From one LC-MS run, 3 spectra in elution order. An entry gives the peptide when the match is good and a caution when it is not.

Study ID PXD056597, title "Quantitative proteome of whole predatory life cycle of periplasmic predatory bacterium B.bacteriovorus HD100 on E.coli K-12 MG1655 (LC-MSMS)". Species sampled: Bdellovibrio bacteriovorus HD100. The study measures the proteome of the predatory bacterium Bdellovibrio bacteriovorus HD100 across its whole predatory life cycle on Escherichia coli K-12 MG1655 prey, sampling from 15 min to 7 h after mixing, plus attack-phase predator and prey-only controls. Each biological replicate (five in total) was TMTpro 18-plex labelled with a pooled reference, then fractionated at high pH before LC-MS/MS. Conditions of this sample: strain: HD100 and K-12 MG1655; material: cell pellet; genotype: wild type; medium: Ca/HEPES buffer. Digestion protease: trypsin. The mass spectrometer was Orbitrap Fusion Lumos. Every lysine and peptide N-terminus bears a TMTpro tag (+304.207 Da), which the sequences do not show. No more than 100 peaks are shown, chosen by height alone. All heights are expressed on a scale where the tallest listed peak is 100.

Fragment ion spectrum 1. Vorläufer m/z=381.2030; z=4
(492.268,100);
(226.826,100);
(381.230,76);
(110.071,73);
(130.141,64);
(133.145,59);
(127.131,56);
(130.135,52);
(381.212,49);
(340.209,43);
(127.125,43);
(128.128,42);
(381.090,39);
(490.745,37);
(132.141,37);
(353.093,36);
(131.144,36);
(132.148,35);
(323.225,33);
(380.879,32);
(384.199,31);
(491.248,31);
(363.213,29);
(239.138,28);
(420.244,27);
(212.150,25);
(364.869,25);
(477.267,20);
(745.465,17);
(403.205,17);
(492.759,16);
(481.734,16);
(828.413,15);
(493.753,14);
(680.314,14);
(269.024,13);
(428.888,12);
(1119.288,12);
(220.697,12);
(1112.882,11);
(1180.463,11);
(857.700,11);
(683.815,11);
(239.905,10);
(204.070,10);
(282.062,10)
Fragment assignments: nothing assigned
Possible sequences: no reliable match
Precursor neutral mass: 1520.783 Da

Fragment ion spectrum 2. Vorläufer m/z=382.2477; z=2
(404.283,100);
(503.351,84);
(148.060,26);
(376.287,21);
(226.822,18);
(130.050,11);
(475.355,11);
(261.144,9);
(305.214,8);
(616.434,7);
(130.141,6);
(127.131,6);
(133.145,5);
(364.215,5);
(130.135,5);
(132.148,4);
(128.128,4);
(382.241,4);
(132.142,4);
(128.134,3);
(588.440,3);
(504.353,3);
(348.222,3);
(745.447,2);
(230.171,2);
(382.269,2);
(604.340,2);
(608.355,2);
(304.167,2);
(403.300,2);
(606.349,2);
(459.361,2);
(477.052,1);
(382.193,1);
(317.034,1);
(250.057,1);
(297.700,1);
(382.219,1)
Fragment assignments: nothing assigned
Possible sequences: no confident match
Precursor neutral mass: 762.481 Da

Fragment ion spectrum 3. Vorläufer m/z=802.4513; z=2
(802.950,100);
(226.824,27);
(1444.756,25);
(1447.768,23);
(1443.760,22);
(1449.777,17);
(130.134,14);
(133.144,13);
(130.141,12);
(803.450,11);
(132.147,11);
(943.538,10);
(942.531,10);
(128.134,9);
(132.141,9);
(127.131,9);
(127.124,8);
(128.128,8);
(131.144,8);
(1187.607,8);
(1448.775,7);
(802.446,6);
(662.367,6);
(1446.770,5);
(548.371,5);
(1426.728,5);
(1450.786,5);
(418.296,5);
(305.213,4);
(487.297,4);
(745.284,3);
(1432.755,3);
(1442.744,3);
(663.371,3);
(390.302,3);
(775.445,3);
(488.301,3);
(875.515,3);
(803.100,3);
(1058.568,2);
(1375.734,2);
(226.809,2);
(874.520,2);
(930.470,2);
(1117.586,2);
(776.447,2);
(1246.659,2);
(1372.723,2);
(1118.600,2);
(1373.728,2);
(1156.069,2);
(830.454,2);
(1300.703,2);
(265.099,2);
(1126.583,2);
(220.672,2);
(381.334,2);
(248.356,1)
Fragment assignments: reporter at 127.124, reporter at 127.131, reporter at 128.128, reporter at 128.134, reporter at 130.134, reporter at 130.141, reporter at 131.144, reporter at 132.141, reporter at 132.147, reporter at 133.144, intact tag at 305.213, a1 at 390.302, b1 at 418.296, y4 at 487.297, y4 isotope at 488.301, b3 at 662.367, b3 isotope at 663.371, b4 at 775.445, b4 isotope at 776.447, precursor++ at 802.446, b5 at 874.520, b5 isotope at 875.515, y8 at 942.531, y8 isotope at 943.538, b7 at 1117.586
Possible sequences:
* IEDLVNEQIAR (0.80)
* none of these (0.20)
Precursor neutral mass: 1602.888 Da